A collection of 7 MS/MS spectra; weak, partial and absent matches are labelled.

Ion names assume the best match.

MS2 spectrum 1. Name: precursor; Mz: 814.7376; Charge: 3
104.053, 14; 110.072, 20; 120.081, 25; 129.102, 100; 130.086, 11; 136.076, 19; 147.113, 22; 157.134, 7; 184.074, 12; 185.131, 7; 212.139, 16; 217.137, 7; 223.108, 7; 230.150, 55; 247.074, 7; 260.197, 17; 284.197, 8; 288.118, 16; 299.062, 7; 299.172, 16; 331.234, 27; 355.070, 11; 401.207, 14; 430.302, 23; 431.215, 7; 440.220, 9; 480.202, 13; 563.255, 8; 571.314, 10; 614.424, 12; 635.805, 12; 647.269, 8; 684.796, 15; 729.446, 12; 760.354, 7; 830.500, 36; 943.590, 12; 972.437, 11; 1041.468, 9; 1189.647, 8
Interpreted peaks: y(1)-H2O = 129.102; b(2) = 230.150; y(8) = 830.500; y(3) = 331.234; y(4) = 430.302; y(1) = 147.113; H immonium = 110.072; Y immonium = 136.076; y(2) = 260.197; b(3)-H3PO4 = 299.172; int. TDA = 288.118; b(2)-H2O = 212.139; b(12) 2+ = 684.796; M immonium = 104.053; b(9)-H2O 2+ = 480.202; y(6) = 614.424; b(12)-H3PO4 2+ = 635.805; y(7) = 729.446; y(9) = 943.590; y(1)-NH3 = 130.086; b(9)-H3PO4 2+ = 440.220; y(11) = 1189.647; int. AIV = 284.197; int. DM = 247.074
Interpretation: TKS(+79.97)PSTHASYLDMITDAIVALK
Estimated confidence: 65%
Close rivals: TKSPSTHAS(+79.97)YLDMITDAIVALK (prob. 15%); TKSPS(+79.97)THASYLDMITDAIVALK (prob. 5%); TKSPST(+79.97)HASYLDMITDAIVALK (prob. 5%)

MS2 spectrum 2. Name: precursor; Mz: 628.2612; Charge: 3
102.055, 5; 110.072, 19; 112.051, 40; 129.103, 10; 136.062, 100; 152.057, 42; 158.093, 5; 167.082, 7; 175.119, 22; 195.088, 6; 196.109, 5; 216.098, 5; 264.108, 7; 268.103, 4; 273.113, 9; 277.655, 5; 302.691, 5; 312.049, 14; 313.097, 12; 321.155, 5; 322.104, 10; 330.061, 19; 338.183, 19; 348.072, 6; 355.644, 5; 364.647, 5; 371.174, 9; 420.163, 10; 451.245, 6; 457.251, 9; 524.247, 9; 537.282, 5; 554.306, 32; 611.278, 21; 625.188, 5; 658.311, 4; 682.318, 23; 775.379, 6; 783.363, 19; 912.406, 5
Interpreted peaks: y(6) = 682.318; y(1) = 175.119; y(5) = 611.278; y(2) = 338.183; H immonium = 110.072; y(7) = 783.363; b(6)-H2O 2+ = 313.097; b(6) 2+ = 322.104; b(8)-H2O 2+ = 420.163; y(4) = 524.247; b(6)-H3PO4 2+ = 273.113; b(3)-H3PO4 = 264.108; b(2) = 195.088; b(6)-H2O = 625.188; y(2)-NH3 = 321.155; int. ASG = 216.098; E immonium = 102.055; y(8) = 912.406; y(1)-NH3 = 158.093; b(7)-H3PO4 = 658.311
Interpretation: HGS(+79.97)HGSLTNETASGEYR
Estimated confidence: 70%
Close rivals: HGSHGS(+79.97)LTNETASGEYR (prob. 25%)

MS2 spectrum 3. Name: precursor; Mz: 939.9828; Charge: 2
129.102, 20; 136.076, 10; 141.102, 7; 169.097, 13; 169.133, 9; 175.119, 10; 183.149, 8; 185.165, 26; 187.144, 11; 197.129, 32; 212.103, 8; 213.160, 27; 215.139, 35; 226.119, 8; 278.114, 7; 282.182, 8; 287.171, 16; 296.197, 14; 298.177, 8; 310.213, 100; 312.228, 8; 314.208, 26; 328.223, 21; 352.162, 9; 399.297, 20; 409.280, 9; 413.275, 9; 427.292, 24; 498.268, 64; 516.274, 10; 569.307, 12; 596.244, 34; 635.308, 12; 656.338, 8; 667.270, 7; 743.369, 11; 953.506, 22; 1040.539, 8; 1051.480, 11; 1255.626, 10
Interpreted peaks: b(3)-H2O = 310.213; y(5)-H3PO4 = 498.268; b(2) = 215.139; y(5) = 596.244; b(2)-H2O = 197.129; int. LV = 213.160; int. LV-CO = 185.165; int. TLV = 314.208; b(4) = 427.292; y(10)-H3PO4 = 953.506; b(3) = 328.223; a(4) = 399.297; y(1)-H2O = 129.102; y(3)-H3PO4 = 287.171; int. TLV-H2O = 296.197; int. AP = 169.097; y(6)-H3PO4 = 569.307; y(10) = 1051.480; a(2) = 187.144; y(8)-H3PO4 = 743.369; y(13)-H3PO4 = 1255.626; b(4)-H2O = 409.280; int. TLVV = 413.275; int. LVV = 312.228; y(7)-H3PO4 = 656.338; int. SPL = 298.177; y(11)-H3PO4 = 1040.539; int. PN = 212.103; int. AP-CO = 141.102
Interpretation: LTLVVTNSPLSSAPNS(+79.97)AK
Estimated confidence: 99%
Close rivals: none found
Intensity explained: 86%

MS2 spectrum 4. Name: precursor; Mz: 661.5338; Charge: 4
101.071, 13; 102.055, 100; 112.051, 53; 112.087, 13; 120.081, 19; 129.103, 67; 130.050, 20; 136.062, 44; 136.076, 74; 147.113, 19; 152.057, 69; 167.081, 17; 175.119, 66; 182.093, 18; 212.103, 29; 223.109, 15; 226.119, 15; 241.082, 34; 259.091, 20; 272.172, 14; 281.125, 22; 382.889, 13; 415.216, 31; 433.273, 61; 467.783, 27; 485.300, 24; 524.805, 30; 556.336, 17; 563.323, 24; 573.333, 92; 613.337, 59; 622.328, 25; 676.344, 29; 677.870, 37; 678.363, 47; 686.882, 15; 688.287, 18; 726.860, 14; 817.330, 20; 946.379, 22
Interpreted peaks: E immonium = 102.055; y(11)-H3PO4 2+ = 573.333; y(1) = 175.119; y(8) 2+ = 433.273; y(11) 3+ = 415.216; y(10)-H3PO4 2+ = 524.805; y(9)-H3PO4 2+ = 467.783; y(11) 2+ = 622.328; y(4) = 485.300; b(7) = 946.379; b(6) = 817.330; b(5) = 688.287; y(5) = 556.336; int. APG = 226.119; R-NH3 immonium = 112.087
Interpretation: KWDEEEEES(+79.97)SAPNS(+79.97)PVLAPGRR
Estimated confidence: 55%
Close rivals: KWDEEEEESS(+79.97)APNS(+79.97)PVLAPGRR (prob. 35%)

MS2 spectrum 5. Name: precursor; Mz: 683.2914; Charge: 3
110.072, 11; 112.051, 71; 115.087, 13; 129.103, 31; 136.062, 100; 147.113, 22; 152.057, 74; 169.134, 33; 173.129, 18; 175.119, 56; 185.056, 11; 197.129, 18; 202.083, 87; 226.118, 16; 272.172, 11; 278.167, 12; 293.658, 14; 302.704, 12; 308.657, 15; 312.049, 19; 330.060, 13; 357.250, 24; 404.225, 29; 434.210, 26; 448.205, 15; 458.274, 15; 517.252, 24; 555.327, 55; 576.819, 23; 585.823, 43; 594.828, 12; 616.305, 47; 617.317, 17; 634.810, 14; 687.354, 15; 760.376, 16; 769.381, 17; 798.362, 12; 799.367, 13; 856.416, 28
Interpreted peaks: b(2) = 202.083; y(1) = 175.119; y(5) = 616.305; y(3) = 404.225; y(5) 2+ = 308.657; b(2)-NH3 = 185.056
Interpretation: SNLPQRSS(+79.97)S(+79.97)PFAPDTQR
Estimated confidence: 50%
Close rivals: SNLPQRS(+79.97)SS(+79.97)PFAPDTQR (prob. 30%); SNLPQRS(+79.97)S(+79.97)SPFAPDTQR (prob. 5%)

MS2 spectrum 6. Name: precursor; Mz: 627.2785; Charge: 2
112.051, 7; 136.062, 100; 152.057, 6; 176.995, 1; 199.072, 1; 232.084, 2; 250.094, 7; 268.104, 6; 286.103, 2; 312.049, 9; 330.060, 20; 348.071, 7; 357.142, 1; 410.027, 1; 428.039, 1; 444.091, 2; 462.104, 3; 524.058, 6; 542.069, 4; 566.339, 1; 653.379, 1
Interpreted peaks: b(3)-H2O = 286.103; b(4)-H2O = 357.142; y(6)-H3PO4 = 653.379; b(2)-H2O = 199.072; y(5)-H3PO4 = 566.339
Interpretation: (+42.01)-SSSAQSPRS(+79.97)PK
Estimated confidence: 45%
Close rivals: (+42.01)-SSSAQS(+79.97)PRSPK (prob. 10%); another sequence or form (prob. 45%)

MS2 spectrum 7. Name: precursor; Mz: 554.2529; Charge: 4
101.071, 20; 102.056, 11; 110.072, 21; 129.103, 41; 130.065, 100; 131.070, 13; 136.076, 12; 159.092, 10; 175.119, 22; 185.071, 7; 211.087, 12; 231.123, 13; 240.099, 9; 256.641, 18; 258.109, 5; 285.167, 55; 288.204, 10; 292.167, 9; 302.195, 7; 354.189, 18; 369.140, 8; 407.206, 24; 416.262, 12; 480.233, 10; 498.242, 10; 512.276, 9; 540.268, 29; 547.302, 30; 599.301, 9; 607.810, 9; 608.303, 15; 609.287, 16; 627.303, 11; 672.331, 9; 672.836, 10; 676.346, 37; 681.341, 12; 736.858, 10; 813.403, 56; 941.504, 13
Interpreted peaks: y(6) = 813.403; b(2) = 285.167; y(5) = 676.346; y(4) = 547.302; b(4)-H3PO4 = 540.268; y(6) 2+ = 407.206; y(1) = 175.119; H immonium = 110.072; Q immonium = 101.071; b(3)-H3PO4 = 354.189; y(9)-NH3 2+ = 608.303; y(7) = 941.504; Y immonium = 136.076; y(10) 2+ = 681.341; y(3) = 416.262; b(5)-H3PO4 = 627.303; E immonium = 102.056; W immonium = 159.092; y(10)-H2O 2+ 13C = 672.836; y(11)-NH3 2+ = 736.858; y(2) = 288.204; int. QE-H2O = 240.099; y(10)-H2O 2+ = 672.331; int. YK = 292.167; y(9)-H2O 2+ = 607.810; int. QE = 258.109
Interpretation: RQS(+79.97)WSQEQYKHEMQLR
Estimated confidence: 95%
Close rivals: RQSWS(+79.97)QEQYKHEMQLR (prob. 5%)
Intensity explained: 64%

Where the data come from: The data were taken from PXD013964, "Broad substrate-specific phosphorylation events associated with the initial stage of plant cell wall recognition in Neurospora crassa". Sample from Neurospora crassa. The study asks how Neurospora crassa changes protein phosphorylation in the first minutes after sensing plant cell wall-related sugars. Sucrose-grown wild-type mycelium was starved briefly, then shifted for 2 min to D-galacturonic acid plus L-rhamnose, D-glucose, D-xylose, cellobiose or glucomannodextrins, or kept for 1 h without carbon, with 4 biological replicates. Global proteome and IMAC-enriched phosphoproteome were measured label-free. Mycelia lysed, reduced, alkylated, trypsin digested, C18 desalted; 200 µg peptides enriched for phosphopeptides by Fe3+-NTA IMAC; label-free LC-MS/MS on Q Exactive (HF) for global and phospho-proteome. Protease used: trypsin.